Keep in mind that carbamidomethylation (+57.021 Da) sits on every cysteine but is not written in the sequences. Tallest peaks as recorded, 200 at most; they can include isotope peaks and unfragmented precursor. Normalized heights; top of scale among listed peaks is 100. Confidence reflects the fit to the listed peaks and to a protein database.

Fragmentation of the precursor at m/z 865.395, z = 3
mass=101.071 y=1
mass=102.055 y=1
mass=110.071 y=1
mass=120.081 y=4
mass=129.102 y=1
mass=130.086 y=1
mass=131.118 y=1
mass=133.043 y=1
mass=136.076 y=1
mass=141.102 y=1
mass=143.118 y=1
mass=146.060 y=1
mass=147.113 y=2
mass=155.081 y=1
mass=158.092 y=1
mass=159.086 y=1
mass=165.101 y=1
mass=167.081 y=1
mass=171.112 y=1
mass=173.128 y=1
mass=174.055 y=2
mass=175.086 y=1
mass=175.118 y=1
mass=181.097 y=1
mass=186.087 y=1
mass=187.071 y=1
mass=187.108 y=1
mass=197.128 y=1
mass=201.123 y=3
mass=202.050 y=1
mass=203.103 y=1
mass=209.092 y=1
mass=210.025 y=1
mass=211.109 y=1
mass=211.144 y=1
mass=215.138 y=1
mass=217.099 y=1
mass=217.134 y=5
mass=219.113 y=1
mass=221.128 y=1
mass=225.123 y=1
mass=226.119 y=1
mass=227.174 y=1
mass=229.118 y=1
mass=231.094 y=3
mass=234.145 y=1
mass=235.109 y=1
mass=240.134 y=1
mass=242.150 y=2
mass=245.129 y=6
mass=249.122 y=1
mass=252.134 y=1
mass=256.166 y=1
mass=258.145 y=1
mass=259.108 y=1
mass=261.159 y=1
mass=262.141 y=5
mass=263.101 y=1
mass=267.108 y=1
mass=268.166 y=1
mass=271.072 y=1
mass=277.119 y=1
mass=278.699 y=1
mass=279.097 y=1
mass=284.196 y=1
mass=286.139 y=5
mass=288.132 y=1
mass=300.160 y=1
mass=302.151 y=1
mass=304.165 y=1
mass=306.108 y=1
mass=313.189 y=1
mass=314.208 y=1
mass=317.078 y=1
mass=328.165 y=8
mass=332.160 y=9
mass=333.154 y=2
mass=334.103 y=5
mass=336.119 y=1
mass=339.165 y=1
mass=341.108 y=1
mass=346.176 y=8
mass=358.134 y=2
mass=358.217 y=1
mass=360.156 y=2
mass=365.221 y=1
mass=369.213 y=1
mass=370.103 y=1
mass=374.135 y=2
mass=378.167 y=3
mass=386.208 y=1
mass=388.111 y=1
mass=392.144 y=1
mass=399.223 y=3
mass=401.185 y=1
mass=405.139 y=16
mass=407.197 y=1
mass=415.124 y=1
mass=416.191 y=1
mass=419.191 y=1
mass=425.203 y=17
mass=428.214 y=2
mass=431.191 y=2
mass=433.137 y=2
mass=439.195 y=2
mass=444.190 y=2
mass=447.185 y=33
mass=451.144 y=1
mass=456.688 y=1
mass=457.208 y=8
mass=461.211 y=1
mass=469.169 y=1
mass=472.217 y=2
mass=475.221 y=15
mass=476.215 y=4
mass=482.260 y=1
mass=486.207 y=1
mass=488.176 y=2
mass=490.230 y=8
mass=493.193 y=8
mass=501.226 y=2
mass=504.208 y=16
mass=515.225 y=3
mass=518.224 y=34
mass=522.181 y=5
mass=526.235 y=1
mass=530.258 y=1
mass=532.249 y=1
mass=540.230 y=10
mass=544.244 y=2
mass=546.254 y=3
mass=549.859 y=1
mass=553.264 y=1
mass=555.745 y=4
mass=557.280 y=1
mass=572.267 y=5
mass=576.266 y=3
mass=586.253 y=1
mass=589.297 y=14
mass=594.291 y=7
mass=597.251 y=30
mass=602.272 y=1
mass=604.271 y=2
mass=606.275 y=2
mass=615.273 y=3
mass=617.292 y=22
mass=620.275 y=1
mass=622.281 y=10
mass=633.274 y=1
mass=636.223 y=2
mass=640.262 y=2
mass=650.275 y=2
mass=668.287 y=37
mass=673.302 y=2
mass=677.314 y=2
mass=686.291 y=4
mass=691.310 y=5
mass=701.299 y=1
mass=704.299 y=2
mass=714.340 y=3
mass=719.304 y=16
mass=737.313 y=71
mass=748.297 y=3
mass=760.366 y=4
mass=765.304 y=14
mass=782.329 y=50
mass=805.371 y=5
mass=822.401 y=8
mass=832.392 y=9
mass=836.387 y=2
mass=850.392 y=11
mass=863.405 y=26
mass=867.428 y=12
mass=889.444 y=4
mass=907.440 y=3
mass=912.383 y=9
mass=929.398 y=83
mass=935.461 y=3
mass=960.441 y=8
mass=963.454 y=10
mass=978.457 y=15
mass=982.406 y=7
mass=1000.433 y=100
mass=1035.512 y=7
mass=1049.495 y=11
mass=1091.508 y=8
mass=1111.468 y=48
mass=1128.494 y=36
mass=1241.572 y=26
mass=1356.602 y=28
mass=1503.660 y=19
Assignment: LW[+31.9898]DAVPFTEFDLQAFNAGDYDK
Estimated probability: 90%
Formula: C120H164N26O39; Explained intensity: 75%; Cleavages seen: 18 of 21; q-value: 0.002; Protein match: Alpha-1,4 glucan phosphorylase (PPAR00522_LOCUS10682, A0A7S0V133); Location: 283-304; Observed mass: 2593.163 Da; Residues whose order the peaks leave open: L1-W2, F7-E9
Fragment assignments:
Q immonium 101.071
E immonium 102.055
F immonium 120.081
y1-H2O 129.102
y1-NH3 130.086
Y immonium 136.076
int AV-CO 143.118
y1 147.113
int NA-CO 158.092
int AV 171.112
int NA 186.087
int DA 187.071
int VP 197.128
int DL-CO 201.123
int PF-CO 217.134
int AF 219.113
int FT-CO 221.128
int DL 229.118
int FD-CO 235.109
int LQ 242.150
int PF 245.129
int FT 249.122
int EF-H2O 259.108
y2 262.141
int FD 263.101
int AVP 268.166
int EF 277.119
int DY 279.097
int DAV 286.139
a2 304.165
int W[+31.9898]D-CO 306.108
int LQA 313.189
int PFT-H2O 328.165
b2 332.160
int AFN 333.154
int W[+31.9898]D 334.103
int GDY 336.119
int PFT 346.176
int NAGD 358.134
int FTE-H2O 360.156
int EFD-H2O 374.135
int FTE 378.167
int EFD 392.144
int W[+31.9898]DA 405.139
y3-H2O 407.197
a3 419.191
y3 425.203
int DLQA 428.214
b3 447.185
int GDYD 451.144
y8-NH3 2+ 456.688
int QAFN 461.211
int PFTE 475.221
a4 490.230
int TEFD 493.193
int W[+31.9898]DAV 504.208
b4 518.224
y4 540.230
y10-H2O 2+ 555.745
a5 589.297
y5 597.251
b5 617.292
int PFTEF 622.281
y6-H2O 650.275
y6 668.287
b6 714.340
int PFTEFD 737.313
y7-NH3 765.304
y7 782.329
y8-NH3 912.383
y8 929.398
y9 1000.433
b9 1091.508
y10-NH3 1111.468
y10 1128.494
y11 1241.572
y12 1356.602
y13 1503.660

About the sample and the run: This sample is of Polytomella sp. SAG 198.80 origin. Sample conditions: strain: SAG 198.80; material: cells; medium: HBP medium with butyrate (1 gC/L); time: exponential growth phase. Protease for the digest: trypsin. For these measurements the instrument was Q Exactive HF.